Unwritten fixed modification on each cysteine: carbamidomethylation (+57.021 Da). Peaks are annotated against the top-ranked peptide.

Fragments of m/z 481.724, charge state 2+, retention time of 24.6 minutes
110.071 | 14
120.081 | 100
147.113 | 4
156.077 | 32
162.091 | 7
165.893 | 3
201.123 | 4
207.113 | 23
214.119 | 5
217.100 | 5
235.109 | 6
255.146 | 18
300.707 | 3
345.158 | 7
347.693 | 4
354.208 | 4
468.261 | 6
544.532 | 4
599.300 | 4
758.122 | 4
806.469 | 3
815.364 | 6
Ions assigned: 110.07 -> imm. H | 120.08 -> imm. F | 156.08 -> y1 | 207.11 -> a2 | 214.12 -> int. NV | 217.10 -> b2-H2O | 235.11 -> b2 | 255.15 -> y2 | 345.16 -> int. MNV | 354.21 -> y3 | 468.26 -> y4 | 599.30 -> y5 | 815.36 -> y7
Call: FSEMNVVH
Certainty: near certain, 99%
PTMs: none; Chemical formula: C42H63N11O13S; Backbone bonds with an ion: 7 of 7; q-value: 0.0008

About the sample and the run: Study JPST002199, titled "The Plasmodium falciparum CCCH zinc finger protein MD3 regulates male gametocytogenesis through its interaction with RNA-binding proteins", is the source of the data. The study asks how the CCCH zinc finger protein MD3 controls male gametocyte development in Plasmodium falciparum. Proximity labelling (BioID) of MD3 in gametocytes, followed by mass spectrometry of the biotinylated proteins, was used to map its interaction network. BioID proximity labelling in gametocytes, streptavidin enrichment of biotinylated proteins, then LC-MS/MS proteomics. Conditions of this sample: organism: Plasmodium falciparum. Proteolysis was carried out with trypsin. MS/MS fragmentation: HCD.